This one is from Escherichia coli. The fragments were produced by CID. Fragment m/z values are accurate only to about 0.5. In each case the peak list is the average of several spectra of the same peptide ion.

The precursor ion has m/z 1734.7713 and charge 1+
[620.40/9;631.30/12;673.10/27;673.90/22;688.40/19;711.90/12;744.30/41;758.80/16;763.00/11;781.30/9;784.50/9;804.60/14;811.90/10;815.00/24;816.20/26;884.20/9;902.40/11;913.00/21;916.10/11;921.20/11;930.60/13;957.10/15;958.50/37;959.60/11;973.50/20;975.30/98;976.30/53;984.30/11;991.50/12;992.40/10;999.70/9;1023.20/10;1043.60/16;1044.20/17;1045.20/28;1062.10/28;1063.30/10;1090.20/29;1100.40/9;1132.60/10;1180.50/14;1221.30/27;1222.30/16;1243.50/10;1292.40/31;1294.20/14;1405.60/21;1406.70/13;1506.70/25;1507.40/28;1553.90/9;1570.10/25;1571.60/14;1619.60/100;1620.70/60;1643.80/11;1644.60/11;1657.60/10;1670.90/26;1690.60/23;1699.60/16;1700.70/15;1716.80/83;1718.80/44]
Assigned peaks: 673.10 [y5], 744.30 [y6 +A], 975.30 [y8 +C(cam)A], 1090.20 [y9 +D], 1221.30 [y10 +M], 1292.40 [y11 +A], 1405.60 [y12 +L], 1619.60 [y14 +IT], 1044.20 [b10-H2O], 1716.80 [precursor-H2O], 976.30 [y8 iso1], 1222.30 [y10 iso1], 1406.70 [y12 iso1], 1620.70 [y14 iso1]
Best hit: DITLAMDC(cam)AASEFYK, probability 0.99
Formula: C75H115N17O26S2 | Share of listed intensity explained: 44% | Bond coverage: 8 of 14